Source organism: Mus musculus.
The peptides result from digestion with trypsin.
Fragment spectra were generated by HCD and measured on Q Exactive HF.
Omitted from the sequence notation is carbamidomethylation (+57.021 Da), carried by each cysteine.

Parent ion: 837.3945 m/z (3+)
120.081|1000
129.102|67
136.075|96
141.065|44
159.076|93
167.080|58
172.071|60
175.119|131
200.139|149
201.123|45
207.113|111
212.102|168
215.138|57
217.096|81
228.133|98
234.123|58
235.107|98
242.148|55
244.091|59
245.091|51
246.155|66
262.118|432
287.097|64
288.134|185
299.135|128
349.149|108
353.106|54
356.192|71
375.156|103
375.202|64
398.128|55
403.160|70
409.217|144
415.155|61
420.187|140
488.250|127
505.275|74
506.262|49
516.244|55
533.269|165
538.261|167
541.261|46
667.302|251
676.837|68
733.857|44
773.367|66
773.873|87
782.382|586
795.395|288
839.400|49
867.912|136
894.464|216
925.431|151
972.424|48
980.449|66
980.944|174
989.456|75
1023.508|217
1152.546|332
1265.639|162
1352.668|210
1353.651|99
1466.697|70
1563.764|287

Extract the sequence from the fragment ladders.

Precursor m/z 837.3945, charge 3+, neutral mass 2509.162 Da.

For the y series, read from the C-terminus and start from water plus a proton (19.018):
y1 175.119: +156.101 = R
y2 246.155: +71.036 = A
y3 409.217: +163.062 = Y
y4 538.261: +129.044 = E
y5 667.302: +129.041 = E
y6 795.395: +128.093 = K
y7 894.464: +99.069 = V
y8 1023.508: +129.044 = E
y9 1152.546: +129.038 = E
y10 1265.639: +113.093 = L/I
y11 1352.668: +87.029 = S
y12 1466.697: +114.029 = N
y13 1563.764: +97.067 = P
Intact peptide (MH+) less the final y ion: 946.40 = a stretch of undetermined residues

b series, read from the N-terminus, starting from a proton (1.007):
b2 159.076: +158.069 = a gap that fits A + S, or G + T (order open)
b4 420.187: +261.111 = a gap that fits F + N (order open)
b5 533.269: +113.082 = L/I

The complement of y 1563.764 lies 414.14 from b 533.269: a stretch of undetermined residues

From these steps alone: <158.069><261.111>L<414.14>PNSLEEVKEEYAR. Any L could be I.

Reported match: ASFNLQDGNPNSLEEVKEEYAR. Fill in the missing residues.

158.069 Da is AS, whose residues add up to 158.069.
261.111 Da is FN, whose residues add up to 261.111.
414.14 Da is QDGN, whose residues add up to 414.150.
Its calculated mass is 2509.172 Da, and the precursor gives 2509.162.

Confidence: firm, 99%
What each peak is:
- 120.081: immonium F
- 136.075: immonium Y
- 141.065: b2-H2O
- 159.076: b2
- 172.071: int. GN
- 175.119: y1
- 200.139: int. NL-CO
- 201.123: int. SL
- 207.113: int. SF-CO
- 212.102: int. NP
- 217.096: int. SF-H2O
- 228.133: int. NL
- 234.123: int. FN-CO
- 235.107: int. SF
- 242.148: int. LQ
- 244.091: int. QD
- 246.155: y2
- 262.118: int. FN
- 287.097: int. DGN
- 288.134: b3-H2O
- 299.135: int. PNS
- 349.149: int. SFN
- 356.192: int. NLQ
- 375.202: int. FNL
- 403.160: b4-NH3
- 409.217: y3
- 415.155: int. QDGN
- 420.187: b4
- 505.275: a5
- 516.244: b5-NH3
- 533.269: b5
- 538.261: y4
- 541.261: int. PNSLE
- 667.302: y5
- 676.837: y11(2+)
- 733.857: y12(2+)
- 773.367: y13-H2O(2+)
- 773.873: y13-NH3(2+)
- 782.382: y13(2+)
- 795.395: y6
- 839.400: y14(2+)
- 867.912: y15(2+)
- 894.464: y7
- 925.431: y16(2+)
- 980.449: y17-H2O(2+)
- 980.944: y17-NH3(2+)
- 989.456: y17(2+)
- 1023.508: y8
- 1152.546: y9
- 1265.639: y10
- 1352.668: y11
- 1466.697: y12
- 1563.764: y13